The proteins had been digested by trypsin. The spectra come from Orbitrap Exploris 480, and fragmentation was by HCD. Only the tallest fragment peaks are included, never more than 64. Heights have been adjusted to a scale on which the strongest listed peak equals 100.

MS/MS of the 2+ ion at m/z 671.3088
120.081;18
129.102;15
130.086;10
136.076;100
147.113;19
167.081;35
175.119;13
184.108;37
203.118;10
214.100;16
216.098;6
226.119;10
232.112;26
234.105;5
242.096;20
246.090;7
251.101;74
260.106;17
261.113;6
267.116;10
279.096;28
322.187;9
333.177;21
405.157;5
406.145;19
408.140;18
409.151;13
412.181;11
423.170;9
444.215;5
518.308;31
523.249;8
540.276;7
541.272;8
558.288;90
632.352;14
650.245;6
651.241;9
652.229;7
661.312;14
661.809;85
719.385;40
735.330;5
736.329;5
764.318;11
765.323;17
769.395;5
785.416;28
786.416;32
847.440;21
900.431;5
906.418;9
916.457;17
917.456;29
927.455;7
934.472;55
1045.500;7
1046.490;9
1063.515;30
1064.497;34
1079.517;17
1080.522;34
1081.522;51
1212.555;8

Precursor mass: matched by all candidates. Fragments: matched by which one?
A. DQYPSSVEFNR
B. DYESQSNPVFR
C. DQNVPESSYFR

The answer is DYESQSNPVFR, option B.

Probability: 99%
Fragment assignments: 120.081 [imm F], 136.076 [imm Y], 175.119 [y1+], 251.101 [a2+], 279.096 [b2+], 322.187 [y2+], 408.140 [b3+], 518.308 [y4+], 632.352 [y5+], 719.385 [y6+], 847.440 [y7+], 916.457 [y8-H2O+], 934.472 [y8+], 1045.500 [y9-H2O+], 1046.490 [y9-NH3+], 1063.515 [y9+]
Apparently also in the isolation window: QMYMNLPQGEK (2+, m/z 669.81): 147.113 [y1+], 260.106 [b2+], 333.177 [y3+], 423.170 [b3+], 558.288 [y5+], 785.416 [y7+], 1079.517 [y9+]